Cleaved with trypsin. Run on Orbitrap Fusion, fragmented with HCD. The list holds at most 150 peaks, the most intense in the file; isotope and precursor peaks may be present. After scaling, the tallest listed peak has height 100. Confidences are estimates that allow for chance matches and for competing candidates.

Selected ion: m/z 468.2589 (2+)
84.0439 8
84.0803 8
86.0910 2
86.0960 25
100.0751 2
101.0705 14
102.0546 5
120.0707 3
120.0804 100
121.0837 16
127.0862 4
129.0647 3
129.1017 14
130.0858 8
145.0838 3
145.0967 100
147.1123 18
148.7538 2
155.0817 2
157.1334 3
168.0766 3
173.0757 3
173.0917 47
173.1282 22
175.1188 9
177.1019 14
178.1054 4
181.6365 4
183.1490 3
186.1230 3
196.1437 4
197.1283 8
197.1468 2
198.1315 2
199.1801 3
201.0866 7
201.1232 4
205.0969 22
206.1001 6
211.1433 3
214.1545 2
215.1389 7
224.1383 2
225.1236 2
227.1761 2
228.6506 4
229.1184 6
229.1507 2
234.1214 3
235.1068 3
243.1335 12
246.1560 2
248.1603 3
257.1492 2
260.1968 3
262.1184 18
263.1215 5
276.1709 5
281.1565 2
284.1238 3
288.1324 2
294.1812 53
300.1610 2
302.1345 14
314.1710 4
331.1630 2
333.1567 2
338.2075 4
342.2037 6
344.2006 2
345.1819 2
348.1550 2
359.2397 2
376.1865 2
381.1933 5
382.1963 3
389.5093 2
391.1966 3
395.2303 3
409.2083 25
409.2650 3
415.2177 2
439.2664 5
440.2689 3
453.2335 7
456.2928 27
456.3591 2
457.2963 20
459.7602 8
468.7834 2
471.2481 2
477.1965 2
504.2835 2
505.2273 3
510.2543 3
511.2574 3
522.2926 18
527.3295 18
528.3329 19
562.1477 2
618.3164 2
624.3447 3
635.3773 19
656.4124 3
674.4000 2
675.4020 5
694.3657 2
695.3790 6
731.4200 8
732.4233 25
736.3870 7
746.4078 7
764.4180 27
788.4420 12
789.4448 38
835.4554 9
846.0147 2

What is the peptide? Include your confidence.
FGGFAPIAR
Assignment confidence: high

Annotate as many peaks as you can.
86.0960 imm. L/I; 120.0804 imm. F; 121.0837 imm. F 13C; 175.1188 y1; 177.1019 a2; 178.1054 a2 13C; 205.0969 b2; 206.1001 b2 13C; 228.6506 y4 2+; 229.1507 y4 2+ 13C; 234.1214 a3; 246.1560 y2; 262.1184 b3; 263.1215 b3 13C; 333.1567 GGFA internal; 359.2397 y3; 439.2664 y4-NH3; 456.2928 y4; 527.3295 y5; 674.4000 y6; 731.4200 y7; 788.4420 y8